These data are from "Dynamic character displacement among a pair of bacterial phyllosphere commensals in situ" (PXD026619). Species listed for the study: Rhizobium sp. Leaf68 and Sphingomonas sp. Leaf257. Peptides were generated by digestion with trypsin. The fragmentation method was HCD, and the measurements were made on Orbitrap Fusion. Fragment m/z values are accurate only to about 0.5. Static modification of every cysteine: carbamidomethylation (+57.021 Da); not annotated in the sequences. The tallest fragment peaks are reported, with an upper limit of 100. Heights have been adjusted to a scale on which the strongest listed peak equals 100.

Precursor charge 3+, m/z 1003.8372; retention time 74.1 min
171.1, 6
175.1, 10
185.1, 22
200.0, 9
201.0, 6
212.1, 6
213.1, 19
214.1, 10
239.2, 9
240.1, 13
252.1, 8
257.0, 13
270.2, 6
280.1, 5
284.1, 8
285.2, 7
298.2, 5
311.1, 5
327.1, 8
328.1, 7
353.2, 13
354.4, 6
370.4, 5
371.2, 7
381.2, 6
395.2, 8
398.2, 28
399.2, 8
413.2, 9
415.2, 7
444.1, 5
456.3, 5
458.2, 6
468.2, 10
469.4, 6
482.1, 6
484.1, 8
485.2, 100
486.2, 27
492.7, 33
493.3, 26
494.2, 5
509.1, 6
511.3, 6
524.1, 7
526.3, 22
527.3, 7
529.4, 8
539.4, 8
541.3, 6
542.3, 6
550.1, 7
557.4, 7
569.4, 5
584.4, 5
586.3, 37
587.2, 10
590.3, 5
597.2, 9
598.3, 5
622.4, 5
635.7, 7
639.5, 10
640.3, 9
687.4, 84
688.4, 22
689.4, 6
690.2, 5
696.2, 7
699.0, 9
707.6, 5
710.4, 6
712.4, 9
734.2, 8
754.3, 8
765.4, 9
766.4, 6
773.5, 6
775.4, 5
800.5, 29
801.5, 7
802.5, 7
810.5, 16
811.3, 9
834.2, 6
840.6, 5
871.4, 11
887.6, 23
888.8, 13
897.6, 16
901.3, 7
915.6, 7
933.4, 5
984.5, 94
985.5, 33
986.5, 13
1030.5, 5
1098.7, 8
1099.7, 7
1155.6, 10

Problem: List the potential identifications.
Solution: VIASWTDQEDAPTAQQLGNPSITTPNVR [99%]

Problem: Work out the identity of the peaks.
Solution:
mz,ion
175.1,y1
485.2,y4
586.3,y5
687.4,y6
800.5,y7
887.6,y8
984.5,y9
492.7,y9 2+
1098.7,y10
1155.6,y11
699.0,y13 2+
897.6,y17 2+
213.1,b2
284.1,b3
557.4,b5
773.5,b7
1030.5,b9
871.4,b16 2+
468.2,y4-NH3
353.2,b4-H2O
539.4,b5-H2O
185.1,a2
486.2,y4 iso1
587.2,y5 iso1
688.4,y6 iso1
801.5,y7 iso1
985.5,y9 iso1

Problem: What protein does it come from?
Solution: TonB-dependent receptor (N4G62_03855, A0ABU5LMK7, Sphingomonas sanguinis), residues 565 to 592.

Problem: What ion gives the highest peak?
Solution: For m/z 485.2, the assignment is y4: the last 4 residues (PNVR), charge 1+.

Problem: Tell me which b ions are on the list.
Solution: b2, b3, b5, b7, b9 and b16.

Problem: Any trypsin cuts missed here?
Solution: It has none.